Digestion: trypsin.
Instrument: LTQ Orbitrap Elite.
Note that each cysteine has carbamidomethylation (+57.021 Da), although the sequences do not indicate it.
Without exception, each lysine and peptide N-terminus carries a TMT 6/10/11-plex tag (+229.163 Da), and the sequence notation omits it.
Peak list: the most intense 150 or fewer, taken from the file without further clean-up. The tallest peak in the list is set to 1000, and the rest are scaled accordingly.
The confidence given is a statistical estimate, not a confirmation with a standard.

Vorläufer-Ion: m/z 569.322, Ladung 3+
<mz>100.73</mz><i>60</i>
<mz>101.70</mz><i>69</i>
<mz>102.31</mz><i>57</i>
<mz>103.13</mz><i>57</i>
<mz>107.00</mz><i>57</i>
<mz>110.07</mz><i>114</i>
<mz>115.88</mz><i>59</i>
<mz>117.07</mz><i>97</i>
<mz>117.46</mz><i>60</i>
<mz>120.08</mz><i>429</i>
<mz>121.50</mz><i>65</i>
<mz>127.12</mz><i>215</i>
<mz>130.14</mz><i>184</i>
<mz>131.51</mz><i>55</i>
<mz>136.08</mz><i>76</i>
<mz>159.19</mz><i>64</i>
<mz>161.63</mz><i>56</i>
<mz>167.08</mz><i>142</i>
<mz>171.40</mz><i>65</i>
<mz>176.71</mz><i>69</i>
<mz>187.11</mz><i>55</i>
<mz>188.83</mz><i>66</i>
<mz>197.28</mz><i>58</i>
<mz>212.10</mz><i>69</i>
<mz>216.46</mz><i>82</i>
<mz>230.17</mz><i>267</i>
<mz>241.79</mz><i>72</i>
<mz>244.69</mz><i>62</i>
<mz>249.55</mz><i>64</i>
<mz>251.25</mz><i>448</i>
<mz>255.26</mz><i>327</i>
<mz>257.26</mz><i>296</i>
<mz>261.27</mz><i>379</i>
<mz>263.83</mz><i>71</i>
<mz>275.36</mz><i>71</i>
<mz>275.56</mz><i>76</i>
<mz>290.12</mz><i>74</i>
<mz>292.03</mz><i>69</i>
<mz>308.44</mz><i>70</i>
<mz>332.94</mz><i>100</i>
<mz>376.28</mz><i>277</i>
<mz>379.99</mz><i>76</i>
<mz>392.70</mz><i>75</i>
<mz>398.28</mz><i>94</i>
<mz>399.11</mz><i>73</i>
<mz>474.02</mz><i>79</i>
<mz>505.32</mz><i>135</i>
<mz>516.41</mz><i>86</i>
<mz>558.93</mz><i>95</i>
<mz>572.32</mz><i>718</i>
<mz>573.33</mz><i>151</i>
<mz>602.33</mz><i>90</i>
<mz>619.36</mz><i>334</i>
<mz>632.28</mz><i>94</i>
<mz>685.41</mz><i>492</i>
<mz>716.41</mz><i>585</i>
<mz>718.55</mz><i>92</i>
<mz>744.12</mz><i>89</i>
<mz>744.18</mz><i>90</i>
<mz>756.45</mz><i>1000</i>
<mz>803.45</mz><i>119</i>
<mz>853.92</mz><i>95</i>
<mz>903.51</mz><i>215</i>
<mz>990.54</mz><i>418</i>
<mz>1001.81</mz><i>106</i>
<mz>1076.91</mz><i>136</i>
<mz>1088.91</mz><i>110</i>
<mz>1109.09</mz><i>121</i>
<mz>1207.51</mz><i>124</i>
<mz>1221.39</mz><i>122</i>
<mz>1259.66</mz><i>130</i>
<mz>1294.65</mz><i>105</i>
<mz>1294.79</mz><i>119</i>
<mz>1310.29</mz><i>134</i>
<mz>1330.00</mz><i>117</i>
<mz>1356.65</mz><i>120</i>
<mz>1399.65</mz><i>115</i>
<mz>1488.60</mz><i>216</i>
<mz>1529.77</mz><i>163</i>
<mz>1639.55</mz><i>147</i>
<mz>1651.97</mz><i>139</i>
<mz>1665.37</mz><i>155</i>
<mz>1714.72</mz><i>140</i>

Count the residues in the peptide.
11 residues long.

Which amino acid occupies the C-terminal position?
Lysine (K)

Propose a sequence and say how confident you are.
1) VQDLAFSPNEK - confident, 99%

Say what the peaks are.
376.28  y1
505.32  y2
619.36  y3
716.41  y4
803.45  y5
572.32  b3
685.41  b4
756.45  b5
903.51  b6
990.54  b7
602.33  y3-NH3
120.08  imm F
230.17  cleaved tag
127.12  reporter ion
130.14  reporter ion
573.33  b3 M+1

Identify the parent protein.
Cilia- and flagella-associated protein 52 (MGAL_10B001366, A0A8B6F1U6), residues 112 to 122; number of other genes with the same peptide: 1.